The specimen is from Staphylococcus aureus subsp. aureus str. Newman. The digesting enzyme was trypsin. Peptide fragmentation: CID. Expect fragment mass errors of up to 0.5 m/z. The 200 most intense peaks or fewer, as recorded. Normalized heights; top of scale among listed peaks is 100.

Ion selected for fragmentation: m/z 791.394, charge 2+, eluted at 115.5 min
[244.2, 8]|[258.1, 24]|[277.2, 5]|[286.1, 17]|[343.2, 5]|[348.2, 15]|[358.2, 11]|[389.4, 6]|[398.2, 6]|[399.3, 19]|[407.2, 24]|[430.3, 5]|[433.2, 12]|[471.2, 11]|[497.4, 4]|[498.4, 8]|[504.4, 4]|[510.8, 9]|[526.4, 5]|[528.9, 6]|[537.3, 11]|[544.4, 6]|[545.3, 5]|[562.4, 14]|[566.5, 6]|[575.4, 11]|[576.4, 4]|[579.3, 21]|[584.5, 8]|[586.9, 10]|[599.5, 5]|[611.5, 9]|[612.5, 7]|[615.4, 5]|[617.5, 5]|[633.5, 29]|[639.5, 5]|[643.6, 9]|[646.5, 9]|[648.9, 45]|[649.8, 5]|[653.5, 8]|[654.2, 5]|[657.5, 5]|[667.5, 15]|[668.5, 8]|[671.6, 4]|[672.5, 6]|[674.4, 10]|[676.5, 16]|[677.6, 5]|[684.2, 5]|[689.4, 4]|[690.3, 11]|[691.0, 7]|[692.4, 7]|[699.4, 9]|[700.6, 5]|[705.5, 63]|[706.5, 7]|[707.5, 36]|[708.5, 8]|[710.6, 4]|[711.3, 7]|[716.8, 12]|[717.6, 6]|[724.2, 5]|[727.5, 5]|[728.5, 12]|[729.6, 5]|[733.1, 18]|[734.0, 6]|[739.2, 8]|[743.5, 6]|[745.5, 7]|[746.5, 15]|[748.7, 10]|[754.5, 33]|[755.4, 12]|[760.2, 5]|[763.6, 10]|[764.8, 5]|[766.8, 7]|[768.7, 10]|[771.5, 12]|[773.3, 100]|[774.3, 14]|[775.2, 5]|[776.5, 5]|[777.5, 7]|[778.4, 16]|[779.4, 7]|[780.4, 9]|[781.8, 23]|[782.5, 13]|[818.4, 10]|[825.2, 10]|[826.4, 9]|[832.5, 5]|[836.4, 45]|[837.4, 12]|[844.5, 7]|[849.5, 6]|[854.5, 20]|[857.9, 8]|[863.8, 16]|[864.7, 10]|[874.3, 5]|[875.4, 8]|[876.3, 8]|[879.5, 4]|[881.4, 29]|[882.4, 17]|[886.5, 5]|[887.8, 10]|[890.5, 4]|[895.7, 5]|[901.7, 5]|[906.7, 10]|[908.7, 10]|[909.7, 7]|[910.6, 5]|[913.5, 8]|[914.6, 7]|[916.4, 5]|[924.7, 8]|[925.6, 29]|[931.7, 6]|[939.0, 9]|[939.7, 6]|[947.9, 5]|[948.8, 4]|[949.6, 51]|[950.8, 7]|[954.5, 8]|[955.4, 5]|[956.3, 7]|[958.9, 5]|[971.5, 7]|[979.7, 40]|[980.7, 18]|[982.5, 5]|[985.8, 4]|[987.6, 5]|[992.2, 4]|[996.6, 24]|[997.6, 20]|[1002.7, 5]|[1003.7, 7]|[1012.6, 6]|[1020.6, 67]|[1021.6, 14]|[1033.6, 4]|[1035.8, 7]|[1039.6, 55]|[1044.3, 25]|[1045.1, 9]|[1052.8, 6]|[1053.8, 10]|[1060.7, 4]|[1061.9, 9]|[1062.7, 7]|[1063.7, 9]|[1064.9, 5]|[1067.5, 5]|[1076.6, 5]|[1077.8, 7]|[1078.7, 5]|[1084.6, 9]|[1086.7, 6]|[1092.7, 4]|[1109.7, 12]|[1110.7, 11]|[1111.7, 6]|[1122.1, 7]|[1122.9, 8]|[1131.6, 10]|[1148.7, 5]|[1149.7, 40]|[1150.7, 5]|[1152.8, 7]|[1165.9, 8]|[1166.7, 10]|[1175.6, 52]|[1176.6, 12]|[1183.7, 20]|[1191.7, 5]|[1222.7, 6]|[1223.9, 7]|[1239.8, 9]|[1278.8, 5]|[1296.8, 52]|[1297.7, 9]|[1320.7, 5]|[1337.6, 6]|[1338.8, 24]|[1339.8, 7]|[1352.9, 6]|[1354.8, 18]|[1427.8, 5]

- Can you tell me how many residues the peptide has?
  Length: 13 residues.

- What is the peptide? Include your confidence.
  [+57.0215]-DLFEAIEKGDYPK (confidence 90%)

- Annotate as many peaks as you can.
  y2+ (244.2); y3+ (407.2); y5+ (579.3); y6+ (707.5); y7+ (836.4); y8+ (949.6); y9+ (1020.6); y10+ (1149.7); y10++ (575.4); y11+ (1296.8); y11++ (648.9); y12++ (705.5); b2+ (286.1); b3+ (433.2); b4+ (562.4); b5+ (633.5); b6+ (746.5); b9+ (1060.7); b10+ (1175.6); b11+ (1338.8); y4-H2O+ (504.4); y6-H2O+ (689.4); y9-H2O+ (1002.7); b4-H2O+ (544.4); b5-H2O+ (615.4); b6-H2O+ (728.5); b11-H2O+ (1320.7); a2+ (258.1); precursor-H2O++ (782.5); y6+ iso1 (708.5); b6-H2O+ iso1 (729.6); y7+ iso1 (837.4); y8+ iso1 (950.8); y9+ iso1 (1021.6); y10+ iso1 (1150.7); b10+ iso1 (1176.6); y11+ iso1 (1297.7); b11+ iso1 (1339.8)

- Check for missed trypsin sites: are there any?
  Missed cleavages: 1; C-terminal to K8.

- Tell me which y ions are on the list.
  y2, y3, y5, y6, y7, y8, y9, y10, y11 and y12.